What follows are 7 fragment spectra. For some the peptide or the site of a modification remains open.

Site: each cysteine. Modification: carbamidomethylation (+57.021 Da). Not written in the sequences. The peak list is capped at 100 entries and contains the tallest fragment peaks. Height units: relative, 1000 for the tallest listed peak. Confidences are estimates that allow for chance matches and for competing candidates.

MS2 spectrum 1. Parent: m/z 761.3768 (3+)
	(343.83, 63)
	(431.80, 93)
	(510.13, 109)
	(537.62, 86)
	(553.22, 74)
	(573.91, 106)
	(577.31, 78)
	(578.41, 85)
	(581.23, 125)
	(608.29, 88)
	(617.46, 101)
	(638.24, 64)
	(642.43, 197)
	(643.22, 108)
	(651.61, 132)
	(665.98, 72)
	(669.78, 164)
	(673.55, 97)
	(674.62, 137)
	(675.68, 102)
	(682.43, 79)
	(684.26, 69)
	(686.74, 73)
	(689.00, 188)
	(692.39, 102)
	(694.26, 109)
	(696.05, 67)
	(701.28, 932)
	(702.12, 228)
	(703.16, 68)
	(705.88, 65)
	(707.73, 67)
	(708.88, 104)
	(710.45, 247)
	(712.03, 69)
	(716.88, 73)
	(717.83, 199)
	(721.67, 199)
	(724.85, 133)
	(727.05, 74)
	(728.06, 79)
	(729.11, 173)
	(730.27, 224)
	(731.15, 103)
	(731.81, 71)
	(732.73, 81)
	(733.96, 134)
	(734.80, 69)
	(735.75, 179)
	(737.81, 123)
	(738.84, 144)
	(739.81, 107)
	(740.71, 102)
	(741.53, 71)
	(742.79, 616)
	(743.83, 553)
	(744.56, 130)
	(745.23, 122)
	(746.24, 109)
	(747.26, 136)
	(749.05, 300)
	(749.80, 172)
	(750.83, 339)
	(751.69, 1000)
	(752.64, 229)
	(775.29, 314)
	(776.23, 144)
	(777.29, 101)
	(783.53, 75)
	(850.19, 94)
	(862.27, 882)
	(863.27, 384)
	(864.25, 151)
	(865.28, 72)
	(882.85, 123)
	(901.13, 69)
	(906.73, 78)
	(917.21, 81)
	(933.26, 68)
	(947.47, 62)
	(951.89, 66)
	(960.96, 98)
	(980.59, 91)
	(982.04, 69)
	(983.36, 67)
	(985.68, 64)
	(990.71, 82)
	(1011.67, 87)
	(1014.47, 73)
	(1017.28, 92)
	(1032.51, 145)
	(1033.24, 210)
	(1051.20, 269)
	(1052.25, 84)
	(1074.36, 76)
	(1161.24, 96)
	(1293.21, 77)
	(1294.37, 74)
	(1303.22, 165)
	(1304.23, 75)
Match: ELTTETENVESSVSPTPVYAK as its M+1 isotope (50%); else other (50%)
What each peak is:
y8^2: 431.80
b10^2: 573.91
y5: 577.31
b11^2: 617.46
y13^2: 682.43
b13-H2O^2: 701.28
b13^2: 710.45
y7: 775.29
y7 isotope: 776.23
y8: 862.27
y8 isotope: 863.27
b9: 1017.28
b19^2: 1032.51

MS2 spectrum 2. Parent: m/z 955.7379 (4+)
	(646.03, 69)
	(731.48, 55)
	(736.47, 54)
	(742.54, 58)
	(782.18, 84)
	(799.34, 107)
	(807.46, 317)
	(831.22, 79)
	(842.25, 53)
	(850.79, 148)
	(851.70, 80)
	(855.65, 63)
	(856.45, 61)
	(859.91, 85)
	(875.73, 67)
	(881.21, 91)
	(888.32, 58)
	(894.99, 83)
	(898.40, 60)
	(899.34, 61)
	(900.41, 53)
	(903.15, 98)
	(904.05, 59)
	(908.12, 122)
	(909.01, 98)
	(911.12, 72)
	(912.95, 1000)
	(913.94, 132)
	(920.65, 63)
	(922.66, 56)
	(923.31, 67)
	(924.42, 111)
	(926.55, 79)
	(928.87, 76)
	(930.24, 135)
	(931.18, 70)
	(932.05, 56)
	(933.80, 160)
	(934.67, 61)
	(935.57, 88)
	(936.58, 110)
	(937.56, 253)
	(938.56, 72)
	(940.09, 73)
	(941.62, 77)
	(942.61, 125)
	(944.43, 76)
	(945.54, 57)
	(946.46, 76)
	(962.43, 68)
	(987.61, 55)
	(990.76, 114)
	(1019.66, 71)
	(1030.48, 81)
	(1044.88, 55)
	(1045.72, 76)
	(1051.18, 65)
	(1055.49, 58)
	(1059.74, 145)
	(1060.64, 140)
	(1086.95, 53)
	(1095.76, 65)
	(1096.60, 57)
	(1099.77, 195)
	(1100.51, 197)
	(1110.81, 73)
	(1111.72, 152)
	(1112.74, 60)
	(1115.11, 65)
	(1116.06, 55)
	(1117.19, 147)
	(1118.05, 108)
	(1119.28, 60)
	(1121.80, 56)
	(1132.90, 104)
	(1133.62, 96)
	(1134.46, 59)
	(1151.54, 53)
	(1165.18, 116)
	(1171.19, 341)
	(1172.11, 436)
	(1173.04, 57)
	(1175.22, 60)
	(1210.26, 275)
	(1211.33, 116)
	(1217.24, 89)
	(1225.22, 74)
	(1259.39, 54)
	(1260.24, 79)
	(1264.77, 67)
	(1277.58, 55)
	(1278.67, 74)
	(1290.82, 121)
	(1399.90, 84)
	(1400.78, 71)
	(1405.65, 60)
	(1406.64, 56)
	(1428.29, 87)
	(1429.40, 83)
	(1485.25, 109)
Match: AVHNVNTIIGPALVGKDPTDQTGIDNFMVHELDGTK as its M+3 isotope (95%)
What each peak is:
b7: 736.47
y7: 799.34
b17^2: 850.79
y8: 898.40
y16^2: 903.15
y26^3: 933.80
b9: 962.43
b10: 1019.66
y19^2: 1059.74
y31^3 or b11-NH3: 1099.77
y20^2: 1117.19
y32^3: 1132.90
y11: 1290.82
b14 or y26^2: 1399.90
y12: 1405.65
y12 isotope: 1406.64
y27^2: 1428.29

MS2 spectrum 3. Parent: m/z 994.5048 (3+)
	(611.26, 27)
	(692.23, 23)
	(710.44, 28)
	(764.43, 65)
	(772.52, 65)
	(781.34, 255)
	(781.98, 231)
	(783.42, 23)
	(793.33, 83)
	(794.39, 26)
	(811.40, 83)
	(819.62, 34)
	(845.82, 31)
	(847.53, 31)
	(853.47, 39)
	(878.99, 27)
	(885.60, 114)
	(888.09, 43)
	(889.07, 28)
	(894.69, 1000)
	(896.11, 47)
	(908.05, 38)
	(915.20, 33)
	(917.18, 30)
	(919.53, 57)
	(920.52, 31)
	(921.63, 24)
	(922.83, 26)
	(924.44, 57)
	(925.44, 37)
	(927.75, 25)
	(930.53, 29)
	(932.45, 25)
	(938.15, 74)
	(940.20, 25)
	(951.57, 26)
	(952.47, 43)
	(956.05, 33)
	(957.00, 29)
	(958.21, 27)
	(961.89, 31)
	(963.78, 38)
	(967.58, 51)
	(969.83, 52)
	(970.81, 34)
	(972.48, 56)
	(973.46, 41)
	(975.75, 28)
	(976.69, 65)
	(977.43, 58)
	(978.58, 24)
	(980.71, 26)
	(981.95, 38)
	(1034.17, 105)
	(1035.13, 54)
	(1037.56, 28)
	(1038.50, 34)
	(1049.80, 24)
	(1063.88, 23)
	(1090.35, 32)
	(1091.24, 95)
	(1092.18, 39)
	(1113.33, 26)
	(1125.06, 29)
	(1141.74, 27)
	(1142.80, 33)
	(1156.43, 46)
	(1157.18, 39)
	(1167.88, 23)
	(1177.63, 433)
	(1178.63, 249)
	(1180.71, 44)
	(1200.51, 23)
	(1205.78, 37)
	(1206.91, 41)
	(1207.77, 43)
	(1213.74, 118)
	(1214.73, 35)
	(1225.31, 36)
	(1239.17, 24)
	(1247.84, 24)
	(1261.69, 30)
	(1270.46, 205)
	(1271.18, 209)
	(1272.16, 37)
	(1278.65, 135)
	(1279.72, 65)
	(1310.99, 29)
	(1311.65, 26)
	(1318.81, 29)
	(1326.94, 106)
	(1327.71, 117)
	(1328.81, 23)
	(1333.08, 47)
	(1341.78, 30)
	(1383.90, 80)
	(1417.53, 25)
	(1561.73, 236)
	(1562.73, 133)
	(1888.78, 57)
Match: LTIINNMIEYHPESSSLLAM[+15.9949]GNAFGIK as its M+2 isotope (80%); else LTIINN[+0.9840]MIEYHPESSSLLAM[+15.9949]GNAFGIK as its M+1 isotope (10%)
What each peak is (first sequence):
b7-NH3: 783.42
y8: 853.47
a8: 885.60
y17^2: 888.09
y9: 924.44
y9 isotope: 925.44
y19^2: 1034.17
y10: 1037.56
a10: 1177.63
y23^2: 1270.46
y24^2: 1326.94

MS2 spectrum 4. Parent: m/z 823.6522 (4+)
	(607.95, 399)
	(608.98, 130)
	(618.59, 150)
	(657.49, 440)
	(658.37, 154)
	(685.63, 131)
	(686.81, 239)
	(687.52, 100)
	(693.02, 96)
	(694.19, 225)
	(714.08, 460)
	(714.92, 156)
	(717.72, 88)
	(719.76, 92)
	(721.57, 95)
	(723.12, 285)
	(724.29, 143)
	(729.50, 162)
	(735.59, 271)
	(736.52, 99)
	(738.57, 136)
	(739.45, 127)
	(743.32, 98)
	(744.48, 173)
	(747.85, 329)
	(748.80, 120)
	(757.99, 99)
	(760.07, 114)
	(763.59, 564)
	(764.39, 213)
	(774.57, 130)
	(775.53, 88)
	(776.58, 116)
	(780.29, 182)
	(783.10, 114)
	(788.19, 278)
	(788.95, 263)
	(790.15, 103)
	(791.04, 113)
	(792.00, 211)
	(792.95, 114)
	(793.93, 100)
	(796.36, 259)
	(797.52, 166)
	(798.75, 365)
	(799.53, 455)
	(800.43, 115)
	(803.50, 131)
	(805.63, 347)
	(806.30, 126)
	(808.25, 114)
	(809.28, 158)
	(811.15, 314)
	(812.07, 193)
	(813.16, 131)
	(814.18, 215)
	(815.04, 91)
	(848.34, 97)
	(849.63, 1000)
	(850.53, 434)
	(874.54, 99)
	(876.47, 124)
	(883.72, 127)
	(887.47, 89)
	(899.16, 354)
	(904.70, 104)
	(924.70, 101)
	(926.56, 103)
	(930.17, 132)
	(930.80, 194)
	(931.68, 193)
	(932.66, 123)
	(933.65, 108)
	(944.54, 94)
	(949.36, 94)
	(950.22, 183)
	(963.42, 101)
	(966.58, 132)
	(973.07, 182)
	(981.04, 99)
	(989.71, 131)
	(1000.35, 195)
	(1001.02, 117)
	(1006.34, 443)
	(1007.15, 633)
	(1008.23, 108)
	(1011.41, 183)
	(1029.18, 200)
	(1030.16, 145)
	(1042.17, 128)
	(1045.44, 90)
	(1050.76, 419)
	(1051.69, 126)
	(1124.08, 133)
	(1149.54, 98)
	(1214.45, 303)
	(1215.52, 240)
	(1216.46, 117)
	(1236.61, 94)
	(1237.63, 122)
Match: NCTQKPEWFSDTVTAVLVPSHMDSSQVVK as its M+1 isotope (95%)
What each peak is:
y11^2: 607.95
y12^2: 657.49
y13^2: 714.08
b12^2: 747.85
y14^2: 763.59
y15^2: 798.75
y16^2: 849.63
y17^2: 899.16
b17^2: 989.71
y27^3: 1006.34
y19^2: 1007.15
y20^2: 1050.76
y21^2: 1124.08
y11: 1214.45
y11 isotope: 1215.52

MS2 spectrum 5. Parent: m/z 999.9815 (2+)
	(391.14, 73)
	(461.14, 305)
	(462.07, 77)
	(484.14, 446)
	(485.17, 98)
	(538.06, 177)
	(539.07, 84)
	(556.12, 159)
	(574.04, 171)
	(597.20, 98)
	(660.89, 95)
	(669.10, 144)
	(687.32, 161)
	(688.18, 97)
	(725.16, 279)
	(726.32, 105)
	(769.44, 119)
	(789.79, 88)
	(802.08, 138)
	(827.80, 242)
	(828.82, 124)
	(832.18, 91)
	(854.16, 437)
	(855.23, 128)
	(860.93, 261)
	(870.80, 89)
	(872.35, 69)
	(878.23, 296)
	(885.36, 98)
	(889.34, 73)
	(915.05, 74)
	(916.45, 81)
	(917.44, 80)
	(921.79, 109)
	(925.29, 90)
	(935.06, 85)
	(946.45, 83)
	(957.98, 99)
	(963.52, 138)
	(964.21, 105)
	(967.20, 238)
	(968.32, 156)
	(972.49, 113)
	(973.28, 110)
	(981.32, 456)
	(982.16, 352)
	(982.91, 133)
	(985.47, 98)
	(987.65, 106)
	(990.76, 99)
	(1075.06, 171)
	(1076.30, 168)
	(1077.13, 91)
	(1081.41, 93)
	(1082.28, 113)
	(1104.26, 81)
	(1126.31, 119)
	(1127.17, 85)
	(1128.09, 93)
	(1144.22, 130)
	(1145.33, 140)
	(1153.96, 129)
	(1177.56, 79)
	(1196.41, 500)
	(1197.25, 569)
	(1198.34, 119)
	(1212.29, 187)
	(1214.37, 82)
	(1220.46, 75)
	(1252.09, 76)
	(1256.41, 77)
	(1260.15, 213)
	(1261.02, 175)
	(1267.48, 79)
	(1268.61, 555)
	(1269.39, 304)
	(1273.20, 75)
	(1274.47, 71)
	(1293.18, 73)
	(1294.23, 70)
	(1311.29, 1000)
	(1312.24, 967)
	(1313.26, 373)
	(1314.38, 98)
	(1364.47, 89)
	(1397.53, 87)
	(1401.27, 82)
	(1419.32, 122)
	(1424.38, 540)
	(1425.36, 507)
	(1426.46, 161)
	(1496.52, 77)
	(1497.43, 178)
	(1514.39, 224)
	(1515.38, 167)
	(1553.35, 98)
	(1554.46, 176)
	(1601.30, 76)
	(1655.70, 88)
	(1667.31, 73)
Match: no peptide assigned

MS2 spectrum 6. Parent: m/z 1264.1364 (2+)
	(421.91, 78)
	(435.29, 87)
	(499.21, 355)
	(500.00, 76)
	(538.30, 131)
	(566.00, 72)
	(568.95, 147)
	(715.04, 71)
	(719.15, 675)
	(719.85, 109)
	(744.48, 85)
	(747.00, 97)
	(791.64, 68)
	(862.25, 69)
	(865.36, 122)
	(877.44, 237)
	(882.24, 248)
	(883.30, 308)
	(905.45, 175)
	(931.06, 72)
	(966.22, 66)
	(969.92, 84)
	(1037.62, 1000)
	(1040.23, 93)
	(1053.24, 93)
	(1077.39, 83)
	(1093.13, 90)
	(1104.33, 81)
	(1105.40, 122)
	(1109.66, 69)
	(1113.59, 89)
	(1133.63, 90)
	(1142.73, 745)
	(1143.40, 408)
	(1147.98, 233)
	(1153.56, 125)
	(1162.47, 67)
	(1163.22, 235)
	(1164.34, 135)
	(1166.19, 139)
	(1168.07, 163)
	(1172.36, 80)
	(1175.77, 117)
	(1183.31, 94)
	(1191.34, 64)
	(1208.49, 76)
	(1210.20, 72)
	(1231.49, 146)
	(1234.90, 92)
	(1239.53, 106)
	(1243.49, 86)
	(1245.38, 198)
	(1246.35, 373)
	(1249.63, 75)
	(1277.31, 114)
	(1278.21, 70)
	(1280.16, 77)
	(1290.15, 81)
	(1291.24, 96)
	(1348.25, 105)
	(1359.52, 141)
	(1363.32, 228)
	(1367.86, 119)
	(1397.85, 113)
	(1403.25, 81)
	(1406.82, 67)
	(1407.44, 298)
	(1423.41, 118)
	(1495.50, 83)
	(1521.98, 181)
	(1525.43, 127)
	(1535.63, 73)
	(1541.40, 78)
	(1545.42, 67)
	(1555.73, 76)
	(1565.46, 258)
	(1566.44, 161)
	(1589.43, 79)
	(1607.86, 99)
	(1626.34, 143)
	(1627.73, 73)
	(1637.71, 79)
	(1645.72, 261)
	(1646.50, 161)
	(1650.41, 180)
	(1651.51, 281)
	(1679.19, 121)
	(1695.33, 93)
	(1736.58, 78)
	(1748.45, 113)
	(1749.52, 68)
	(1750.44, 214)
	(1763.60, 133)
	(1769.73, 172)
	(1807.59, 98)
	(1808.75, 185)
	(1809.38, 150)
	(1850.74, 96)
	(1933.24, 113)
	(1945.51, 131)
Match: IEPIPDLVNEEN[+0.9840]PALYPTSTWK (45%); else IEPIPDLVN[+0.9840]EENPALYPTSTWK (10%); else other (45%)
What each peak is (first sequence):
y6: 719.15
b8: 877.44
y7: 882.24
y18^2: 1037.62
y20^2: 1142.73
y10: 1163.22
y10 isotope: 1164.34
b11-H2O: 1231.49
b11: 1249.63
y12: 1407.44
b15-H2O: 1627.73
b15: 1645.72
y14: 1650.41
b16: 1808.75

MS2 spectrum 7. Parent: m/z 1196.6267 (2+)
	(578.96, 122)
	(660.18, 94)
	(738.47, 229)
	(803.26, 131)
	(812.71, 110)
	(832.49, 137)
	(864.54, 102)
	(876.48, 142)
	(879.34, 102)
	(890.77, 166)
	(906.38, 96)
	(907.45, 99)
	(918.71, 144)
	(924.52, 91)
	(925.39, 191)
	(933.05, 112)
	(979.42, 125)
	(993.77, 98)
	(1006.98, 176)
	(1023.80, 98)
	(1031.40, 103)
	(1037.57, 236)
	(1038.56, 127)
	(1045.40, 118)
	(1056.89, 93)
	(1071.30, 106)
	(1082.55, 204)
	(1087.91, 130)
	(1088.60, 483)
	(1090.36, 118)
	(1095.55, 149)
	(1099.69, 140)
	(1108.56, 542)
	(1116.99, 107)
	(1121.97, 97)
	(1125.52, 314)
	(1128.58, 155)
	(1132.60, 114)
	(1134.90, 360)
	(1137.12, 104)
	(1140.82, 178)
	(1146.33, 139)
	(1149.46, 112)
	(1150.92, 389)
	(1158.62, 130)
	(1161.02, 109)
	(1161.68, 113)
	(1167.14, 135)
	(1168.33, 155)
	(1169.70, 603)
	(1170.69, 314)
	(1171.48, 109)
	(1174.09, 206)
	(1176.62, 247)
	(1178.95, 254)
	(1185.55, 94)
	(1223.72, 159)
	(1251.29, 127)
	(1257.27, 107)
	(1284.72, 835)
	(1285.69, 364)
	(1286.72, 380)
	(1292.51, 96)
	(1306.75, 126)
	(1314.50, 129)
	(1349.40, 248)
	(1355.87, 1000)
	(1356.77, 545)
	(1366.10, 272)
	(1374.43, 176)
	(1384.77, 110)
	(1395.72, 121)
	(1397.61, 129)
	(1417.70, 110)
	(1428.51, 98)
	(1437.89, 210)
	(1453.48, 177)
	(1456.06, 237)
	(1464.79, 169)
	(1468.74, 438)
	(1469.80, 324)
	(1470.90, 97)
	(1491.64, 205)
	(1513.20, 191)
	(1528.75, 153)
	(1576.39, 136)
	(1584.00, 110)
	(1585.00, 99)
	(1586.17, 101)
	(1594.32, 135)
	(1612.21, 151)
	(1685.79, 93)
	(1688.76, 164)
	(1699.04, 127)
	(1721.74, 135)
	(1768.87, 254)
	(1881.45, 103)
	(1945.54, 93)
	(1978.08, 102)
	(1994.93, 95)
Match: N[+0.9840]GPVLDDVLLADPEIAVAIAEEK (55%); else other (45%)
What each peak is:
b9-NH3: 907.45
b9: 924.52
b10: 1037.57
b10 isotope: 1038.56
b11: 1108.56
y11: 1169.70
y11 isotope: 1170.69
b12: 1223.72
y12: 1284.72
y12 isotope: 1285.69
y13: 1355.87
y13 isotope: 1356.77
y14: 1468.74
y14 isotope: 1469.80

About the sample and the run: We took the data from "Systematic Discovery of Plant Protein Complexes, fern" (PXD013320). The sample was taken from Ceratopteris richardii. Native protein complexes of fern (Ceratopteris richardii) frond extract were separated by size exclusion chromatography to profile co-fractionating proteins. Runs are consecutive fractions of a single separation, with no treatment comparison. The enzyme used for digestion was trypsin. Instrument used: Orbitrap Fusion. Fragment m/z values are accurate only to about 0.5.